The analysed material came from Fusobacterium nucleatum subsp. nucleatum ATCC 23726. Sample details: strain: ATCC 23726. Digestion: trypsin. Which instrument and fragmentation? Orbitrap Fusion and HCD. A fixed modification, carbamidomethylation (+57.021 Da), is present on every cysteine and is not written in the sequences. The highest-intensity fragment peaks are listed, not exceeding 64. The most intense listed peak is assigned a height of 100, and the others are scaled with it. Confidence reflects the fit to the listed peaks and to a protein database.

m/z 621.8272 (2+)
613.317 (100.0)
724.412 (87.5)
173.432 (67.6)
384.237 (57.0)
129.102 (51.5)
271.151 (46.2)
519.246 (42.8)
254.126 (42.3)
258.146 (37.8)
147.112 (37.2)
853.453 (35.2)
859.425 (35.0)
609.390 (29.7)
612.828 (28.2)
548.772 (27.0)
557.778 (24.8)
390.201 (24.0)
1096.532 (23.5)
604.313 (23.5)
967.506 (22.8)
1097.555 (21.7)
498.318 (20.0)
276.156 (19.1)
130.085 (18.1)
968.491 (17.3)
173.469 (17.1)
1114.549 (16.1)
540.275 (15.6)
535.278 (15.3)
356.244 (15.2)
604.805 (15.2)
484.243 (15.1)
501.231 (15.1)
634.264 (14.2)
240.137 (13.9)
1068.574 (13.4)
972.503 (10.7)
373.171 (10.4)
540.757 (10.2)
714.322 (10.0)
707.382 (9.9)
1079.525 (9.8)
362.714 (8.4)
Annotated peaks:
mz,ion
129.102,y1-H2O
130.085,y1-NH3
147.112,y1
254.126,b2-NH3
258.146,y2-H2O
271.151,b2
276.156,y2
356.244,a3
362.714,b6^2
373.171,y3-NH3
384.237,b3
390.201,y3
484.243,b8^2
501.231,y4-H2O
519.246,y4
548.772,b9^2
609.390,b5
612.828,p-H2O^2
613.317,p-NH3^2
634.264,y5
707.382,b6-NH3
724.412,b6
853.453,b7
859.425,y7
967.506,b8
972.503,y8
1079.525,b9-NH3
1096.532,b9
Interpretation: NRLPKDENEK (confidence 0.99)
Modified residues: none; Molecular formula: C51H87N17O19; Theoretical neutral mass: 1241.6364 Da; Precursor error: +2.8 ppm; Cleavages seen: 7 of 9; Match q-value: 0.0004; From protein: Uncharacterized protein (HMPREF0397_1798, D5RF13); Residues: 327-336; Organism: Fusobacterium nucleatum; Order not fixed by the main ion series: N1-R2, P4-K5